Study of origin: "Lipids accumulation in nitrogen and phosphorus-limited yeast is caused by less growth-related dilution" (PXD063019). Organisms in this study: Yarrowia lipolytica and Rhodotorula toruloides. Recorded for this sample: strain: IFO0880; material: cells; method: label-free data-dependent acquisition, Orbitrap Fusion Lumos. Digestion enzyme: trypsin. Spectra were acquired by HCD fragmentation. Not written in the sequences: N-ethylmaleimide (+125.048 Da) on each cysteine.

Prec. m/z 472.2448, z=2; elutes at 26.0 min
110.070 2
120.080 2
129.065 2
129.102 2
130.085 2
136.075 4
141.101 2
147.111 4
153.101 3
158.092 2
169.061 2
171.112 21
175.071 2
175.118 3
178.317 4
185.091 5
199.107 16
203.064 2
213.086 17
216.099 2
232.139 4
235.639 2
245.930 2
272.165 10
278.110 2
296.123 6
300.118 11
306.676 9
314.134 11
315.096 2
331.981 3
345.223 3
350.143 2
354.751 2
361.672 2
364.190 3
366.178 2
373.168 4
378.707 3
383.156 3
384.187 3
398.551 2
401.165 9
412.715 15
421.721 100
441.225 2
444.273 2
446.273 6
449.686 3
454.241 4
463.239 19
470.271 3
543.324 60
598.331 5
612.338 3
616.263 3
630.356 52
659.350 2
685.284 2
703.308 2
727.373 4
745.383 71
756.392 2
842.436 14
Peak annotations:
- 175.118: y_1
- 232.139: y_2
- 345.223: y_3
- 446.273: y_4
- 543.324: y_5
- 272.165: y_5^2+
- 630.356: y_6
- 745.383: y_7
- 842.436: y_8
- 421.721: y_8^2+
- 199.107: b_2
- 314.134: b_3
- 401.165: b_4
- 158.092: y_1-NH3
- 612.338: y_6-H2O
- 306.676: y_6-H2O^2+
- 727.373: y_7-H2O
- 364.190: y_7-H2O^2+
- 412.715: y_8-H2O^2+
- 296.123: b_3-H2O
- 383.156: b_4-H2O
- 171.112: a_2
- 373.168: a_4
- 463.239: precursor-H2O^2+
- 175.071: int(DS-CO)
- 185.091: int(SP)
- 203.064: int(DS)
- 213.086: int(PD)
- 300.118: int(PDS)
Proposed sequence: TPDSPTLGR [0.99]
Calculated mass: 942.4771 Da
Mass error: -2.1 ppm
Explained intensity: 85%
Backbone bonds with an ion: 8 of 8
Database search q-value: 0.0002
From protein: Transmembrane adaptor Erv26-domain containing protein (AAT19DRAFT_8511, A0A2T0AHF7)
Taxon: Rhodotorula toruloides
Precursor neutral mass: 942.475 Da